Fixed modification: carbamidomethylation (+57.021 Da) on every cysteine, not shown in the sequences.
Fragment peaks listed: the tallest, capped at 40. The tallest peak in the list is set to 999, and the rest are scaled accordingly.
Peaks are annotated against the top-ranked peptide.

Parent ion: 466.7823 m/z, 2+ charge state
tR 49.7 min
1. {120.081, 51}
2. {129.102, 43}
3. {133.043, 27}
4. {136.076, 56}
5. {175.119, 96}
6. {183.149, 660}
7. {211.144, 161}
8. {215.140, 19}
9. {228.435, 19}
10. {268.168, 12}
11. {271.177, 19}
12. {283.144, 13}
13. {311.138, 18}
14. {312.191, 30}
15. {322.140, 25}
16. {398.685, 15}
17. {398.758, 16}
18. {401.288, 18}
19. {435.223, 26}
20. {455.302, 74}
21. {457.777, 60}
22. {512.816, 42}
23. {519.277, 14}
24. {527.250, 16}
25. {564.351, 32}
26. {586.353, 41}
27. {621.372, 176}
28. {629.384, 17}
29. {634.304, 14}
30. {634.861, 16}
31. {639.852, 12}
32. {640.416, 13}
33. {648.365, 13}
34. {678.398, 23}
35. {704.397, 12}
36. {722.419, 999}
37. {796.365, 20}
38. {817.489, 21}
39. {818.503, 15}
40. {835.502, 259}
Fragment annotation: 175.119 y1, 401.288 y3, 564.351 y4, 621.372 y5, 722.419 y6, 835.502 y7, 211.144 b2, 312.191 b3, 271.177 y2-NH3, 817.489 y7-H2O, 183.149 a2, 457.777 precursor-H2O²⁺, 215.140 internal IT, 322.140 internal TGY, 435.223 internal ITGY, 136.076 imm(Y)
Match: PITGYIIR
Confidence in the match: very strong, 99%
Mods: none
Calculated monoisotopic mass: 931.5491 Da
Precursor error: +1.0 ppm
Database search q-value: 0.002
Neutral mass: 931.550 Da
Residues whose order the peaks leave open: none

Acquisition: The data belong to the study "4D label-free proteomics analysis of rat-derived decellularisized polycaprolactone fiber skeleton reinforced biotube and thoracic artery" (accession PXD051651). Sample source (organism): Rattus norvegicus. Decellularized scaffolds trypsin-digested; peptides separated on EASY-nLC 1000 nano-UHPLC, NSI ionization, analysed label-free (4D) on Orbitrap Exploris 480. Recorded for this sample: material: decellularized polycaprolactone fiber reinforced biotube. Proteolysis was carried out with trypsin. Fragment ions were generated by HCD.